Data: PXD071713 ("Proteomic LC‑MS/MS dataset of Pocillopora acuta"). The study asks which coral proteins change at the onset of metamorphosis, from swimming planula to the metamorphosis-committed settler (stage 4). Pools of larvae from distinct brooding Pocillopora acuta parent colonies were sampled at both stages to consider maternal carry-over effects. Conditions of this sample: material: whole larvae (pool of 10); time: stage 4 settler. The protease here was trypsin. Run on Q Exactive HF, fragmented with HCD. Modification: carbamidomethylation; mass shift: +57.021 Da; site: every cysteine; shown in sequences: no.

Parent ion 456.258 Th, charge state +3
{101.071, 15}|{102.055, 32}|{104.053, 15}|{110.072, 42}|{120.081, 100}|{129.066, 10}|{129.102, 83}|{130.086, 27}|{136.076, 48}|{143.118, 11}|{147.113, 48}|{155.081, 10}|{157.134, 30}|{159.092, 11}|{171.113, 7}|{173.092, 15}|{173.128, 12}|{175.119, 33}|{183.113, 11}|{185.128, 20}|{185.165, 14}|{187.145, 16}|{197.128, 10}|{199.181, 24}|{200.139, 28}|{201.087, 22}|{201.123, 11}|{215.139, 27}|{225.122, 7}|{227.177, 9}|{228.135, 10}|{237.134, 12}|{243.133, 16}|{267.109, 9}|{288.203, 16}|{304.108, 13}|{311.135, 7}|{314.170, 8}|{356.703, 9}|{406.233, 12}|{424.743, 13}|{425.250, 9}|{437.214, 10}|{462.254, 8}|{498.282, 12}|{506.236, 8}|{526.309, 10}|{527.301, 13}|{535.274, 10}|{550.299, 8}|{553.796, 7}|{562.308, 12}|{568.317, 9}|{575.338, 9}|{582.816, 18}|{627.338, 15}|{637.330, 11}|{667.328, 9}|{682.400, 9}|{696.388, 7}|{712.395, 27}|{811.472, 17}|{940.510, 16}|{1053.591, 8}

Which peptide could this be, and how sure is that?
IAELEVHLESVK (confident)

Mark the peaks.
imm E 102.055
imm H 110.072
y1-H2O 129.102
y1-NH3 130.086
y1 147.113
a2 157.134
b2 185.128
b3 314.170
y6^2+ 356.703
y7^2+ 406.233
y4 462.254
y9^2+ 527.301
y5 575.338
y10-H2O^2+ 582.816
y11^2+ 627.338
y6 712.395
y7 811.472
y8 940.510
y9 1053.591

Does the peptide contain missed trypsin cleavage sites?
Zero missed sites.

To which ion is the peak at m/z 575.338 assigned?
At m/z 575.338: y5, corresponding to the last 5 residues (LESVK), charge 1+.

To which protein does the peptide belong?
Uncharacterized protein (pdam_00001019, A0A3M6T656, Pocillopora damicornis), residues 2635 to 2646; number of other genes with the same peptide: 1.